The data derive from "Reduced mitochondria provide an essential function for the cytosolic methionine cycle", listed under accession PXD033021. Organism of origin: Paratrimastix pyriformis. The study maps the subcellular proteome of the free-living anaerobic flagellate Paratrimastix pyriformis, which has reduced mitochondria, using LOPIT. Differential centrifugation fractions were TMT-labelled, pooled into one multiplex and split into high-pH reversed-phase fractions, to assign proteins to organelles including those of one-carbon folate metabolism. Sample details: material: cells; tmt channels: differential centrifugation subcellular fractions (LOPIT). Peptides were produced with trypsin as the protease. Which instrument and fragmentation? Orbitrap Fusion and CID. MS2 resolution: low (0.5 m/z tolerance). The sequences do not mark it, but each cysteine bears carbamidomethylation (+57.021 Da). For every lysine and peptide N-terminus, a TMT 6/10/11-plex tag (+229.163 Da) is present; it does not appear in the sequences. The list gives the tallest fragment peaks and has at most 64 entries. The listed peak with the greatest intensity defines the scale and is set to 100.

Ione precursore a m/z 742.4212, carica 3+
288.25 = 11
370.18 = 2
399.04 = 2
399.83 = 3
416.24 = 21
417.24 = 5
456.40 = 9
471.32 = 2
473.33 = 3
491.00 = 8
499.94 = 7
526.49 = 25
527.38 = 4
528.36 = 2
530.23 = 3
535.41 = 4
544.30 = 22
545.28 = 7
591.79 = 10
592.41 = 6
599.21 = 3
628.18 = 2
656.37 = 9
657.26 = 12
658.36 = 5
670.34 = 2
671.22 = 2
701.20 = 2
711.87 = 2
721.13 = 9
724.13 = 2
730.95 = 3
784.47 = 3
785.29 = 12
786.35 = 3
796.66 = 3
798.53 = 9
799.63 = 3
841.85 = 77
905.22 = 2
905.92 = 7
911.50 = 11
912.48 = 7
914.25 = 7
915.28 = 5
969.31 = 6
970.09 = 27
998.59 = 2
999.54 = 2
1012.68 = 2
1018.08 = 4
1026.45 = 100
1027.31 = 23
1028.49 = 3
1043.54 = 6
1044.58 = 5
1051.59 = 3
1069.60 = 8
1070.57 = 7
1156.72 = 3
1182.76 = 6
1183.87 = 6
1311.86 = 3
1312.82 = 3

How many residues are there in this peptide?
17 amino acid residues.

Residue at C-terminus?
Arginine (R).

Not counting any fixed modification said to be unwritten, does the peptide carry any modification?
Nope.

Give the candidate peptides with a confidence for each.
QIQAQISALEEQLQQIR
Reliability: firm

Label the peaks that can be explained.
1026.45 (b(16)++); 841.85 (b(13)++); 526.49 (b(8)-H2O++ or y(4)-H2O); 544.30 (y(4)); 416.24 (y(3)); 657.26 (y(5)); 785.29 (y(6) or b(12)++); 288.25 (y(2)); 911.50 (b(6)); 591.79 (b(9)++); 456.40 (b(6)++); 721.13 (b(11)++); 656.37 (b(10)++); 798.53 (b(5)); 1069.60 (b(8)); 545.28 (y(4) iso1); 912.48 (b(6) iso1); 1182.76 (b(9)); 1043.54 (y(8)); 1183.87 (b(9) iso1); 417.24 (y(3) iso1); 658.36 (y(5) iso1); 535.41 (b(8)++); 599.21 (b(3)); 799.63 (b(5) iso1); 1311.86 (b(10)); 1312.82 (b(10) iso1); 1051.59 (b(8)-H2O); 1156.72 (y(9)); 998.59 (b(7)); 471.32 (b(2)); 670.34 (b(4))